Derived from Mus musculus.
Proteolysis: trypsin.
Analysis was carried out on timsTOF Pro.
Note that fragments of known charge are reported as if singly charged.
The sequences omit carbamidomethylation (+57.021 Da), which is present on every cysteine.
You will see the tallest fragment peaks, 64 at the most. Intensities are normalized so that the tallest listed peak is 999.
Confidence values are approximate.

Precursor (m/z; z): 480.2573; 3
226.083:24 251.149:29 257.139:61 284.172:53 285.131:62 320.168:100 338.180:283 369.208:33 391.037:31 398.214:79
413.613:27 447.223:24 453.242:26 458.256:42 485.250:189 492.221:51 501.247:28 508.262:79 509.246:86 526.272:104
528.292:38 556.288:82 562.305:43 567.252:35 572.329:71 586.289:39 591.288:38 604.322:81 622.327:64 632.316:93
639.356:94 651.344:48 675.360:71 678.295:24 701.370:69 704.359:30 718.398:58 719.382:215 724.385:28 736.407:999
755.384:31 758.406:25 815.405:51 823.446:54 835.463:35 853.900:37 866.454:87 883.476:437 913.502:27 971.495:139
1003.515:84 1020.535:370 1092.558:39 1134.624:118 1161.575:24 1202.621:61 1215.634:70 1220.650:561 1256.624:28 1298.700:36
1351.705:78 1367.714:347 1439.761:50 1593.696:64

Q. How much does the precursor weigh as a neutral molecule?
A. It comes to 1437.750 Da, via (m/z − 1.00728) × 3.

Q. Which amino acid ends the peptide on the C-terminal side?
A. K = lysine.

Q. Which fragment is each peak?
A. 284.17: y2; 398.21: y3; 526.27: y4; 639.36: y5; 736.41: y6; 883.48: y7; 1020.54: y8; 1220.65: y10; 1367.71: y11; 556.29: b5; 508.26: y4-H2O; 509.25: y4-NH3; 622.33: y5-NH3; 719.38: y6-NH3; 866.45: y7-NH3; 1003.52: y8-NH3; 675.36: y11-H2O²⁺; 528.29: a5; 251.15: IH internal; 320.17: SIH-H2O internal; 338.18: SIH internal; 453.24: PLQN internal; 485.25: FSIH internal

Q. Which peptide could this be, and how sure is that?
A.
1) AFSIHFPLQNHK	0.99

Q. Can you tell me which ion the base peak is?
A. The annotation at m/z 736.407 is y6, which stands for the last 6 residues (PLQNHK), charge 1+.